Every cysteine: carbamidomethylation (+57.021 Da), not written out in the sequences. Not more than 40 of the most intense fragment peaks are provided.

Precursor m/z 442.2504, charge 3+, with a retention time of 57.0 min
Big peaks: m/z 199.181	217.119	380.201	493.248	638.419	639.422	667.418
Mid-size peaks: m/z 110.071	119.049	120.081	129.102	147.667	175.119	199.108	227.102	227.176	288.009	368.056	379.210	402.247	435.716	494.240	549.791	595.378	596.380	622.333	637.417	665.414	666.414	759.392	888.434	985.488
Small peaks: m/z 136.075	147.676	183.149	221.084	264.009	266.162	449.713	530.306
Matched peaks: {"110.071": "immonium H", "120.081": "immonium F", "175.119": "y1", "199.108": "internal PE-CO", "199.181": "a2", "227.102": "internal PE", "227.176": "b2", "266.162": "internal HK", "379.210": "y3", "380.201": "y6^2+", "435.716": "y7-H2O^2+", "493.248": "y8^2+", "494.240": "y4", "549.791": "y9^2+", "622.333": "y5", "759.392": "y6", "888.434": "y7", "985.488": "y8"}
Sequence: ILLPEHKDFGR [99%]
Modified residues: none | Molecular formula: C61H97N17O16 | Monoisotopic mass: 1323.7299 Da | Mass error: -0.4 ppm | Share of listed intensity explained: 45% | Bonds covered: 8 of 10 | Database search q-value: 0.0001 | Source protein: Uncharacterized protein Rv2083 (Rv2083, P9WLK3) | Location: 293-303 | Neutral mass: 1323.729 Da

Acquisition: The specimen is from Mycobacterium tuberculosis H37Rv. For digestion, trypsin was used. Acquisition instrument: Orbitrap Eclipse.